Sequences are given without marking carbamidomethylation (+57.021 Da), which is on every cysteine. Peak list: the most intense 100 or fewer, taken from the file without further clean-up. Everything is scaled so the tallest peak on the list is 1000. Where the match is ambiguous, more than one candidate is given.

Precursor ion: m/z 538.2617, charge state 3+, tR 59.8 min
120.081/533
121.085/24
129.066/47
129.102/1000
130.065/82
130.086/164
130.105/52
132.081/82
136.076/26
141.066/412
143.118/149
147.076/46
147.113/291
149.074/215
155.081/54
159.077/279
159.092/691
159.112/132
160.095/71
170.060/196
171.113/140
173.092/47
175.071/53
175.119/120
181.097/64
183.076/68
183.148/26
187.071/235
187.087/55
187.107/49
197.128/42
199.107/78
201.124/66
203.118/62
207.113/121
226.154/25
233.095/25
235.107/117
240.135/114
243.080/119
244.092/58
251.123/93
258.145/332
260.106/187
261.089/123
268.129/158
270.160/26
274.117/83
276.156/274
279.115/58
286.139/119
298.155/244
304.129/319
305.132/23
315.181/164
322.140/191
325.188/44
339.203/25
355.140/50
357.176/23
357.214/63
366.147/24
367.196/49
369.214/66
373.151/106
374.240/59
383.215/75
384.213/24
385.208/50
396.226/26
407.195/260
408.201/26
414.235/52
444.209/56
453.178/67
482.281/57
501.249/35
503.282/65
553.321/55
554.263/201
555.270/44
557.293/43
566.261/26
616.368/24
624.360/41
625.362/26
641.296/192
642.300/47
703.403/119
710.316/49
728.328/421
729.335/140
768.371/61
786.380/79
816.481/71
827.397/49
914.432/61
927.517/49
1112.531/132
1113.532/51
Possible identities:
1. ADWKPTSVSSFMEK (prob. 99%)
Modified residues: none
Molecular formula: C72H109N17O23S
Share of listed intensity explained: 58%
Cleavages seen: 11 of 13
Order not shown by the fragments: A1-D2, P5-T6
Ions assigned: 147.11 y1, 276.16 y2, 407.20 y3, 554.26 y4, 641.30 y5, 728.33 y6, 827.40 y7, 914.43 y8, 1112.53 y10, 187.07 b2, 373.15 b3, 501.25 b4, 786.38 b7, 129.10 y1-H2O, 130.09 y1-NH3, 258.15 y2-H2O, 710.32 y6-H2O, 355.14 b3-H2O, 768.37 b7-H2O, 159.08 a2, 268.13 internal PTS-H2O, 286.14 internal PTS, 304.13 internal SSF-H2O, 322.14 internal SSF, 366.15 internal SFM, 385.21 internal PTSV, 414.24 internal KPTS, 453.18 internal SSFM, 120.08 imm(F), 159.09 imm(W), 121.09 imm(F) isotope, 130.11 y1-H2O isotope, 160.10 imm(W) isotope, 305.13 internal SSF-H2O isotope, 408.20 y3 isotope, 555.27 y4 isotope, 642.30 y5 isotope, 729.34 y6 isotope, 1113.53 y10 isotope

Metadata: Digestion of the proteins employed trypsin. What were the spectra measured on? Q Exactive.